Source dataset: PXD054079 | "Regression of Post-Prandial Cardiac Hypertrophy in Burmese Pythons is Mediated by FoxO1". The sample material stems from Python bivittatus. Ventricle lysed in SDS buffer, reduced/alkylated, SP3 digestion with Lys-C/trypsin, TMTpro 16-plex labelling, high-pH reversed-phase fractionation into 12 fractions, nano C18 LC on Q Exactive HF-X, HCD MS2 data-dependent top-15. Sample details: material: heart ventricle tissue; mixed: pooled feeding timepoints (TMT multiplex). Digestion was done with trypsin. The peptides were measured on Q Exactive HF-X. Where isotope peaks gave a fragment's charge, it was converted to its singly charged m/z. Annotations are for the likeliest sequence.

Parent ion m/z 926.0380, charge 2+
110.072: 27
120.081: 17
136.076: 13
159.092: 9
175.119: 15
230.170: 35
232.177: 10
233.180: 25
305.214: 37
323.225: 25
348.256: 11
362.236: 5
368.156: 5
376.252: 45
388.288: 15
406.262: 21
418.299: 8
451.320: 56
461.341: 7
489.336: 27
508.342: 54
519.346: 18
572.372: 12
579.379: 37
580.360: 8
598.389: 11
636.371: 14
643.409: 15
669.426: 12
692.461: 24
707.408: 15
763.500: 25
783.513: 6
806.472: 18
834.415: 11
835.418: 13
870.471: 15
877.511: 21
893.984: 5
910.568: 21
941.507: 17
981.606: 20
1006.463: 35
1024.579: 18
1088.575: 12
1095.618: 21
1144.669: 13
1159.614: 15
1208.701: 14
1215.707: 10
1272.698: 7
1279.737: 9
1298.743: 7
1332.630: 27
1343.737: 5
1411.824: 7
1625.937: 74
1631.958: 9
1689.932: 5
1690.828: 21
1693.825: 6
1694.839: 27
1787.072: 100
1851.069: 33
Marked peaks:
- 451.320: y1
- 508.342: y2
- 579.379: y3
- 692.461: y4
- 763.500: y5
- 910.568: y6
- 981.606: y7
- 1144.669: y8
- 1215.707: y9
- 376.252: b1
- 489.336: b2
- 636.371: b3
- 707.408: b4
- 870.471: b5
- 941.507: b6
- 1088.575: b7
- 1159.614: b8
- 1272.698: b9
- 1343.737: b10
- 1298.743: y10-CH4SO
- 1411.824: y11-CH4SO
- 572.372: b3-CH4SO
- 643.409: b4-CH4SO
- 806.472: b5-CH4SO
- 877.511: b6-CH4SO
- 1024.579: b7-CH4SO
- 1095.618: b8-CH4SO
- 1208.701: b9-CH4SO
- 1279.737: b10-CH4SO
- 348.256: a1
- 461.341: a2
- 1851.069: p
- 120.081: immonium F
- 136.076: immonium Y
- 305.214: intact tag
Top hit: [TMTpro]-ALM[Oxidation]AYAFALAGK[TMTpro]
ID confidence: 0.99
Modifications: a TMTpro tag on the N-terminus, oxidation on M3 and a TMTpro tag on K12
Monoisotopic mass: 1850.0621 Da
Mass error: -0.4 ppm
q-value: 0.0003